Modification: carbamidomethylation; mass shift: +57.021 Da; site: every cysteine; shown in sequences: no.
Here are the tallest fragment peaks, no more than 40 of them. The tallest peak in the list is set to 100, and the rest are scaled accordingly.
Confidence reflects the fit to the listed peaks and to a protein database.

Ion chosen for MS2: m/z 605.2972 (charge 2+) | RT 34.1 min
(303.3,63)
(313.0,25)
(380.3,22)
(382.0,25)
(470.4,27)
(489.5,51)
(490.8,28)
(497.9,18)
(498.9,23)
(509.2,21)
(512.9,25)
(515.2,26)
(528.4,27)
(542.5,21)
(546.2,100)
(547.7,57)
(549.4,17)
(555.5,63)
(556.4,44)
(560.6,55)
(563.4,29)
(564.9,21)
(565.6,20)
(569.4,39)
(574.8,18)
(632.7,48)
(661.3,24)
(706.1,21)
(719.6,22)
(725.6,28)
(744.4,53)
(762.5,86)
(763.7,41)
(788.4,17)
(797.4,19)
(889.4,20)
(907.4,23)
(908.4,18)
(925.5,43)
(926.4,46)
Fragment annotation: [(303.3, "y2"), (546.2, "y4"), (661.3, "y5"), (762.5, "y6"), (382.0, "y6^2"), (925.5, "y7"), (498.9, "y8^2"), (549.4, "b6"), (907.4, "b9"), (889.4, "b9-H2O"), (763.7, "y6 13C")]
Candidate: GGVAYTDQDRK (near certain)
Modifications: none; Chemical formula: C50H80N16O19; Share of listed intensity explained: 34%; Cleavages seen: 6 of 10; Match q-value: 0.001; Protein's organism: Bos taurus

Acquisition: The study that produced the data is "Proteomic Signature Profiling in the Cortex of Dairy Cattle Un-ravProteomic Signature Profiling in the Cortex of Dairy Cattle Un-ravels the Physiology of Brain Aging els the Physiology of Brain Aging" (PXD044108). In terms of species, the sample is from Bos taurus. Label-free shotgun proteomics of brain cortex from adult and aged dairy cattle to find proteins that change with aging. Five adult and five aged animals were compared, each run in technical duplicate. Conditions of this sample: material: brain cortex; health: healthy; treatment: aged (16-24 years). enzyme=trypsin. Run on LTQ Orbitrap, fragmented with CID. Fragments were measured at unit resolution, so match them within 0.5 m/z.